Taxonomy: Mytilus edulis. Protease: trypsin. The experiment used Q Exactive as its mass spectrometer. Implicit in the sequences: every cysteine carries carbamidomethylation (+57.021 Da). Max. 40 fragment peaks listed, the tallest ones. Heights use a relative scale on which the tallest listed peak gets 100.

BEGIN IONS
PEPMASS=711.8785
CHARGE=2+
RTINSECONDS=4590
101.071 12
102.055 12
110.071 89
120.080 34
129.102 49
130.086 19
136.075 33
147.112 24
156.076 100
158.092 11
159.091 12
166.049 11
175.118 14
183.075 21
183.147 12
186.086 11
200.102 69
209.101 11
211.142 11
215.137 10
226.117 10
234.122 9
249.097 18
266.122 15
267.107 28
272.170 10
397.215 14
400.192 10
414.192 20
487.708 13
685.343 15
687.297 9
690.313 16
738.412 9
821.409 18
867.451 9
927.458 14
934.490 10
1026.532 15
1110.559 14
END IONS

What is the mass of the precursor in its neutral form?
A neutral mass of 1421.742 Da follows from (m/z − 1.00728) × 2.

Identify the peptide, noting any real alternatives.
- AQIDKELEVLQH, 0.90

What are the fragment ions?
101.071,immonium Q
102.055,immonium E
110.071,immonium H
156.076,y1
183.075,b2-17
200.102,b2
266.122,y2-18
267.107,y2-17
397.215,y3
685.343,b6
738.412,y6
867.451,y7
927.458,b8
1026.532,b9
1110.559,y9

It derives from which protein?
Large ribosomal subunit protein mL50 (MEDL_2182, A0A8S3PTT0), residues 205 to 216.

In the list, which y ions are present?
y1, y3, y6, y7 and y9.